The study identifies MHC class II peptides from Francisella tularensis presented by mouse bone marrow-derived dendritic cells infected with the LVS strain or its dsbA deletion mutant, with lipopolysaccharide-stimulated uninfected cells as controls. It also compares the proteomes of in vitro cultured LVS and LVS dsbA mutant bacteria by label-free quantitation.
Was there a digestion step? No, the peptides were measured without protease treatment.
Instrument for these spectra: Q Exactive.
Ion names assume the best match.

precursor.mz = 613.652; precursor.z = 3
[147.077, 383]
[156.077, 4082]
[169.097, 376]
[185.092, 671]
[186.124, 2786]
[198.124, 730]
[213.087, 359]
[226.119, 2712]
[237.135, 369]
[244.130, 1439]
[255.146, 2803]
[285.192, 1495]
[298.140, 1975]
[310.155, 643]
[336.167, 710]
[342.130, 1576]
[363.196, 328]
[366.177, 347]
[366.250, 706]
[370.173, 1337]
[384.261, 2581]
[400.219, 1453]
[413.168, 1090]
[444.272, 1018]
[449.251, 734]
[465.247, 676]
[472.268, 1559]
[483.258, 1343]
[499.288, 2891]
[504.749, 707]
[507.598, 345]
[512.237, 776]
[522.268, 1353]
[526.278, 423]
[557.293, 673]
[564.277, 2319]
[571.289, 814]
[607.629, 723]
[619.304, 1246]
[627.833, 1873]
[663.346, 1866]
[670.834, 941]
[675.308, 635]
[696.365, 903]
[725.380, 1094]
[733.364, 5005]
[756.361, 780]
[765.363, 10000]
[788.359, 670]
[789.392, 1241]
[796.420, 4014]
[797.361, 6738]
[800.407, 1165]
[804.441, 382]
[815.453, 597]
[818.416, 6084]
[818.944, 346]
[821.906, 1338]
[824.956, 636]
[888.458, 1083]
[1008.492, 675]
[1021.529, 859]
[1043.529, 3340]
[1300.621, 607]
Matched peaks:
156.08,y1+ +H
255.15,y2+ +V
370.17,y3+ +D
483.26,y4+ +I
818.42,y7+ +PTH
1043.53,y9+ +PQ
522.27,y9++
670.83,y12++ +PEA
285.19,b3+ +VGK
384.26,b4+ +V
499.29,b5+ +D
725.38,b7+ +PE
363.20,b7++
796.42,b8+ +A
1021.53,b10+ +PQ
237.14,y2-H2O+
465.25,y4-H2O+
800.41,y7-H2O+
366.25,b4-H2O+
298.14,internal PEA
336.17,internal PTH
342.13,internal DPE
366.18,internal HID
400.22,internal GKVD
413.17,internal DPEA
449.25,internal PTHI
564.28,internal PTHID
663.35,internal PTHIDV
Proposed peptides:
* VGKVDPEAPQPTHIDVH (99%)
Mods: none; Elemental formula: C81H127N23O26; Calculated mass: 1837.9323 Da; Share of listed intensity explained: 49%; Cleavages seen: 10 of 16; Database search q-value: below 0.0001; Neutral mass: 1837.934 Da; Stretches of unproven order: V1-K3, P6-E7, P9-Q10, P11-H13